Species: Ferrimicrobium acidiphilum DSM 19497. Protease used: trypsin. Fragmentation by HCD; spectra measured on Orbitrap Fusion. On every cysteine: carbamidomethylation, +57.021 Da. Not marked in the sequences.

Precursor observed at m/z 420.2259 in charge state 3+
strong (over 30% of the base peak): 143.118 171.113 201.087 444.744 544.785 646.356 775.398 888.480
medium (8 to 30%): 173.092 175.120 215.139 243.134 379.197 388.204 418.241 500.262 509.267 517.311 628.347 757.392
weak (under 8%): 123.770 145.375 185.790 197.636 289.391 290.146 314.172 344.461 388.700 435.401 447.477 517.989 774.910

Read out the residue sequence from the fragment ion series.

Precursor record: m/z 420.2259 | charge 3+ | neutral mass 1257.656 Da.

y fragments, read from the C-terminus, starting with one water and one proton (19.018):
y1 175.120: +156.102 = R
y2 290.146: +115.026 = a gap consistent with D
y3 418.241: +128.095 = K
y4 517.311: +99.070 = V
y5 646.356: +129.045 = E
y6 775.398: +129.042 = E
y7 888.480: +113.082 = L/I
Subtract the last y ion from the whole peptide (MH+): 370.18 = an open gap

From these steps alone: <gap 370.18>LEEVK<gap 115.026>R. L is written for L/I.

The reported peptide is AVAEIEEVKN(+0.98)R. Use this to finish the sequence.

AVAE accounts for the 370.18 gap (calc. 370.185).
N(+0.98) accounts for the 115.026 gap (calc. 115.027).
Peptide mass: 1257.656 Da (calculated).

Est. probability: 99%
Fragment annotation:
a2 143.118
y9^2 544.785
y6 775.398
y7^2 444.744
y7 888.480
y5 646.356
internal AE 201.087
b2 171.113
y8-H2O^2 500.262
internal AE-CO 173.092
y4 517.311
y3 418.241
y6^2 388.204
y8^2 509.267
y1 175.120
y6-H2O 757.392
internal EI 243.134
y5-H2O 628.347
internal EI-CO 215.139
y6-H2O^2 379.197
internal AEI 314.172
y2 290.146